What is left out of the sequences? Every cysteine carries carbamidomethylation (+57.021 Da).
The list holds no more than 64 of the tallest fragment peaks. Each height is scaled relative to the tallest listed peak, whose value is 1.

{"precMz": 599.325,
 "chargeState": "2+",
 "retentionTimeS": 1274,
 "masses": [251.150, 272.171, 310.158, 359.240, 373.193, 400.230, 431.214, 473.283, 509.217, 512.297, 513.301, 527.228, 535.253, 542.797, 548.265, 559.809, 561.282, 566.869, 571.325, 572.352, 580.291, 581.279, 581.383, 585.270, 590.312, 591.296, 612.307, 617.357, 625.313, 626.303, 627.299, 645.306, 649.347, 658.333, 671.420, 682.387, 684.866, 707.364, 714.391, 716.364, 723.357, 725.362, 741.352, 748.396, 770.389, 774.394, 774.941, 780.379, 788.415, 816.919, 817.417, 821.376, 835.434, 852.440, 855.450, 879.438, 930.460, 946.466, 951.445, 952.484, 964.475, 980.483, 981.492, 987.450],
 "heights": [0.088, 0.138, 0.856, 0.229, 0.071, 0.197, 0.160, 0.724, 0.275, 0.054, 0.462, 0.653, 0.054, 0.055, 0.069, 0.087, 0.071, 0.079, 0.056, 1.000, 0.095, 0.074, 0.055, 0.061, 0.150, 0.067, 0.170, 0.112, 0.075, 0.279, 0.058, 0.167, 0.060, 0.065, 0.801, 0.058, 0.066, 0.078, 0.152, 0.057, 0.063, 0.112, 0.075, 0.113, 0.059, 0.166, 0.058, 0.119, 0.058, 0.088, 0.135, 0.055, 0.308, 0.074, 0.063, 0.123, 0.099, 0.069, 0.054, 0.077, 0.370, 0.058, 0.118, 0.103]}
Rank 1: GDK[Biotin]VVNLAR, probability 90%
Modified residues: biotinylation on K3 | Elemental formula: C51H88N16O15S | Calculated monoisotopic mass: 1196.6336 Da | Share of listed intensity explained: 43% | Measured neutral mass: 1196.635 Da
Peak assignments: 359.24 y3, 473.28 y4, 509.22 b3-H2O, 513.30 y7++, 527.23 b3, 572.35 y5, 626.30 b4, 671.42 y6, 725.36 b5, 952.48 b7

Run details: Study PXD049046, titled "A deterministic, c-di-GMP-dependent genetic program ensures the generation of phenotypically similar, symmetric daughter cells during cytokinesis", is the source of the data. Sample: Myxococcus xanthus. Conditions of this sample: material: cells; treatment: biotin 100 µM and cephalexin 35 µg/ml; time: 4 h; medium: 1% CTT liquid medium; extract: streptavidin enrichment of biotinylated proteins, on-bead tryptic digest. Protein digestion was performed with trypsin. Data were collected with HCD fragmentation on Orbitrap Exploris 480.